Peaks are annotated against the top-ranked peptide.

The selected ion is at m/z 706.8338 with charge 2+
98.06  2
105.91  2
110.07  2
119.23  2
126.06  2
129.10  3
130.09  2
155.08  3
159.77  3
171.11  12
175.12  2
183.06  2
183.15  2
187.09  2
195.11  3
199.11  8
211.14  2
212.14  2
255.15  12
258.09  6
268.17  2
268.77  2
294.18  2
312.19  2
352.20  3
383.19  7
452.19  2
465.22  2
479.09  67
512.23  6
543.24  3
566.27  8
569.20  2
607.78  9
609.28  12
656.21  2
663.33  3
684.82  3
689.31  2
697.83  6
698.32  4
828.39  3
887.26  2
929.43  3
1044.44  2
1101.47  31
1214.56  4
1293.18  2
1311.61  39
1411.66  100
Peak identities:
175.12: y1 +R
929.43: y7
465.22: y7 2+
1101.47: y9 +GD
1214.56: y10 +L
607.78: y10 2+
1311.61: y11 +P
199.11: b2 +TP
312.19: b3 +L
255.15: y2-NH3
294.18: b3-H2O
171.11: a2
697.83: p-H2O 2+
698.32: p-NH3 2+
268.17: internal-PLG
383.19: internal-PLGD
110.07: immonium H
Sequence: TPLGDTTH(cam)TC(cam)PR (70%)
Observed mass: 1411.653 Da

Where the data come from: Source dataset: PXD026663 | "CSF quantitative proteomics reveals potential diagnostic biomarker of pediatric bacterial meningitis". Species: Homo sapiens. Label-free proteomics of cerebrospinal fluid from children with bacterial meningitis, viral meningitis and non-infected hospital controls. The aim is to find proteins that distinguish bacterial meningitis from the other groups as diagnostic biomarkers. The digestion used trypsin. Measurements were performed with Q Exactive as the instrument. Fragment peaks have been charge-reduced to 1+ wherever their charge could be determined.